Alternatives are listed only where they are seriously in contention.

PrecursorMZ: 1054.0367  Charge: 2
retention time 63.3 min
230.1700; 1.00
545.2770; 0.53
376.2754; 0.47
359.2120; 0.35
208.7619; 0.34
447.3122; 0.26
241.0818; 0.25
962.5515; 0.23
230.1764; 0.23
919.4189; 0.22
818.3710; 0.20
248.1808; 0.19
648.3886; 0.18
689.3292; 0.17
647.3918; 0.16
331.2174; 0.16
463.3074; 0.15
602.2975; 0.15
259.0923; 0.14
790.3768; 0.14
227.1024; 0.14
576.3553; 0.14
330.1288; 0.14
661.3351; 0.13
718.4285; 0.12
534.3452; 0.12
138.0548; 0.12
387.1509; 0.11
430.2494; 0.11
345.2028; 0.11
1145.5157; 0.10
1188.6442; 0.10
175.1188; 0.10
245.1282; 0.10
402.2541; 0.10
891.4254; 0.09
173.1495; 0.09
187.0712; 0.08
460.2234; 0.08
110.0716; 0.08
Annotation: 187.0712 is internal AD | 227.1024 is internal PE | 230.1700 is tag ion | 245.1282 is internal PF | 331.2174 is a1 | 359.2120 is b1 | 376.2754 is y1 | 402.2541 is a2 | 430.2494 is b2 | 447.3122 is y2 | 545.2770 is b3 | 576.3553 is y3 | 602.2975 is b4 | 647.3918 is y4 | 661.3351 is a5 | 689.3292 is b5 | 718.4285 is y5 | 790.3768 is a6 | 818.3710 is b6 | 891.4254 is a7 | 919.4189 is b7 | 962.5515 is y7 | 1145.5157 is b9 | 1188.6442 is y9
Peptide candidates:
  (tmt)-EADGSETPEPFAAEAK(tmt), near certain
Chemical formula: C86[13C]8H145N19[15N]2O33 | Monoisotopic mass: 2106.0523 Da | Error: +3.1 ppm | Bond coverage: 13 of 15 | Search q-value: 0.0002 | Residues the ladder does not order: P8-E9, P10-F11

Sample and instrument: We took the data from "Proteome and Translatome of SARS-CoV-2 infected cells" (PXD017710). The sample was taken from Homo sapiens. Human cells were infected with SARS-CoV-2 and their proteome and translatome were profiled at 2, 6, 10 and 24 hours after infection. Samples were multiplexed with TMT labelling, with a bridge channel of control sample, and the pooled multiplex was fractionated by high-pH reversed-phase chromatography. Sample details: run type: fraction series; material: cells; fraction: 1. Digestion: trypsin. These are HCD spectra acquired on Q Exactive HF.